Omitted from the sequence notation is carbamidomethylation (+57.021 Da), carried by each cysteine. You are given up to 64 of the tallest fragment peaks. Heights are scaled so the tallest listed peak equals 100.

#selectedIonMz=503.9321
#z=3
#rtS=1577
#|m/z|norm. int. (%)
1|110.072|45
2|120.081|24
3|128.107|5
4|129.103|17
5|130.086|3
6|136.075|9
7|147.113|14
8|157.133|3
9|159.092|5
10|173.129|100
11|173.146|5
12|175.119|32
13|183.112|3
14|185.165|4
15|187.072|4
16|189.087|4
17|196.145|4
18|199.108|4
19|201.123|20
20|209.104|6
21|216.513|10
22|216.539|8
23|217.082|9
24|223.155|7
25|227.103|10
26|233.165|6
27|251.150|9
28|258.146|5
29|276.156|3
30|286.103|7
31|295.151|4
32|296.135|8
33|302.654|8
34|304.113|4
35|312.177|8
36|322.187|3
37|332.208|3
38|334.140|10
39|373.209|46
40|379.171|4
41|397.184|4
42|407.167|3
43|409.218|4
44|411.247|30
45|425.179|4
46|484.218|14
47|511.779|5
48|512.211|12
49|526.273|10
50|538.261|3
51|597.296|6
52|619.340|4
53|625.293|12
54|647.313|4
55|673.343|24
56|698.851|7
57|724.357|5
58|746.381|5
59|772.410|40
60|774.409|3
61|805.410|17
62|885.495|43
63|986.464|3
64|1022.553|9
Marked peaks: y(1) +R 175.119, y(2) +H 312.177, y(3) +V 411.247, y(4) +D 526.273, y(5) +F 673.343, y(6) +V 772.410, y(7) +L 885.495, y(8) +H 1022.553, y(8)²⁺ 511.779, y(12)²⁺ 698.851, b(2) +IS 201.123, b(6) 625.293, y(2)-NH3 295.151, b(2)-H2O 183.112, a(2) 173.129, a(6) 597.296, int SE-CO 189.087, int AH 209.104, int SE 217.082, int HL-CO 223.155, int HL 251.150, int SES-H2O 286.103, int SAH 296.135, int SES 304.113, int AHL 322.187, int SAHL 409.218, int ESAH 425.179, Imm-H 110.072, Imm-F 120.081
Best hit: ISESAHLVFDVHR (0.99)
Monoisotopic mass: 1508.7736 Da
Bonds covered: 10 of 12
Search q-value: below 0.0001
Protein: Adenylosuccinate synthetase (EmuJ_001056900, A0A068YL28)
Location: 92-104

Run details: This sample is of Echinococcus multilocularis origin. Protease for the digest: trypsin. The fragments were produced by HCD.